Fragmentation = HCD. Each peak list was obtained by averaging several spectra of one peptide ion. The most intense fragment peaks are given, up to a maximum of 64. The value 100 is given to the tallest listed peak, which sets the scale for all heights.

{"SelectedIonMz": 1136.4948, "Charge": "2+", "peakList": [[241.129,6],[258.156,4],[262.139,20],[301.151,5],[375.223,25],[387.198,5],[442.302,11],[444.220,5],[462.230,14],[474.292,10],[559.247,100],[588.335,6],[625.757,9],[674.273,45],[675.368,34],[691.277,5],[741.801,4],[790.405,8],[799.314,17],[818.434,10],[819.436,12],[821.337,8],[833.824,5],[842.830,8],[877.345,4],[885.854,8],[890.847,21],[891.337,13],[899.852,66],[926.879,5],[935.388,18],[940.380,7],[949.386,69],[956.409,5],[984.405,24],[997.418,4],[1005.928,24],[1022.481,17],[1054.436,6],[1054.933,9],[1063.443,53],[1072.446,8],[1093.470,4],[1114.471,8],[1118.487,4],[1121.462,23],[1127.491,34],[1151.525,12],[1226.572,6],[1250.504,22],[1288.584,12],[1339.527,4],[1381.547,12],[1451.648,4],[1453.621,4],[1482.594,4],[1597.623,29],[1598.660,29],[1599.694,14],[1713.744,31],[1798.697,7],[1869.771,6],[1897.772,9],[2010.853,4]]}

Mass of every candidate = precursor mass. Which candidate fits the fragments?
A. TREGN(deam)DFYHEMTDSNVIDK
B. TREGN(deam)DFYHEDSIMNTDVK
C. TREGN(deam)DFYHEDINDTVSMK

Candidate A. The number of matched b and y ions is 34 for A, 18 for B and 17 for C.

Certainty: 99%
Peak identities:
ion	m/z
b5	559.247
b16(2+)	949.386
b15(2+)	899.852
b18(2+)	1063.443
b6	674.273
y6	675.368
parent-18(2+)	1127.491
y14	1713.744
b13	1597.623
y3	375.223
b8	984.405
b17(2+)	1005.928
b9	1121.462
b10	1250.504
b15-18(2+)	890.847
y2	262.139
b13(2+)	799.314
y9	1022.481
b15-17(2+)	891.337
b11	1381.547
y11	1288.584
y10	1151.525
y4	474.292
b16	1897.772
b18-17(2+)	1054.933
b10(2+)	625.757
b7	821.337
b14(2+)	842.830
b16-18(2+)	940.380
b15	1798.697
a16	1869.771
b2-17	241.129
y5	588.335
b18-18(2+)	1054.436
a8	956.409
b3	387.198
b11(2+)	691.277
b14-18(2+)	833.824
int(SNV)	301.151
b4	444.220
b12(2+)	741.801
b2	258.156
b17	2010.853
y12	1451.648
b12	1482.594
a9	1093.470
b17-17(2+)	997.418